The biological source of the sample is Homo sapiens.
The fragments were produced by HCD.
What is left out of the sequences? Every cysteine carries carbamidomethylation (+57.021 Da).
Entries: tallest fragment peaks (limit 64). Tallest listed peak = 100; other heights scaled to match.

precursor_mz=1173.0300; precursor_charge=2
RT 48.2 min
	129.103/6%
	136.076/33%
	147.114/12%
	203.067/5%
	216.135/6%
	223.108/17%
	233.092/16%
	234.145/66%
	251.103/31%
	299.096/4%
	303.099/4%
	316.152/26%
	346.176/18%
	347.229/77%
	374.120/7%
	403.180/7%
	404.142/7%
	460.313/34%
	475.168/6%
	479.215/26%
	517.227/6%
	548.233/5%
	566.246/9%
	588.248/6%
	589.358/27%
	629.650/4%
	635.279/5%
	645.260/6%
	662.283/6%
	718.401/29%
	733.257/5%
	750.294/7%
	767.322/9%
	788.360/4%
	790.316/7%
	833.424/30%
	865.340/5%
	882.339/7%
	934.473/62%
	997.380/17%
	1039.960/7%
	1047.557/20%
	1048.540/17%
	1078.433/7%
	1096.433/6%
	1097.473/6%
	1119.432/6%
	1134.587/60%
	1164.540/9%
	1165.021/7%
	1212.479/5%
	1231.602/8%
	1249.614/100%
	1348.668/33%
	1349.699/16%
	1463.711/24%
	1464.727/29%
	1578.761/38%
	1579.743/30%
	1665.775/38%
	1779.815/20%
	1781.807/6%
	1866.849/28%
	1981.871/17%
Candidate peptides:
* YSLDSNSDDVDSLTDEEILSK (confidence 99%)
Mods: none
Chemical formula: C97H153N23O44
Theoretical neutral mass: 2344.0442 Da
Bonds covered: 19 of 20
Measured neutral mass: 2344.045 Da
Residues the ladder does not order: Y1-S2
Peak labels:
y1-H2O	129.103
immonium Y	136.076
y1	147.114
int. DS	203.067
y2-H2O	216.135
a2	223.108
b2-H2O	233.092
y2	234.145
b2	251.103
int. SLD	316.152
b3-H2O	346.176
y3	347.229
int. DEE	374.120
int. SLDS	403.180
int. DSNS	404.142
y4	460.313
int. TDEE	475.168
b4	479.215
b5-H2O	548.233
b5	566.246
y5	589.358
b6-H2O	662.283
y6	718.401
b7-NH3	750.294
b7	767.322
y7	833.424
b8	882.339
y8	934.473
b9	997.380
y9	1047.557
b10-H2O	1078.433
b10	1096.433
y10	1134.587
y11-H2O	1231.602
y11	1249.614
y13	1463.711
y15	1665.775
y16	1779.815
y17	1866.849
y18	1981.871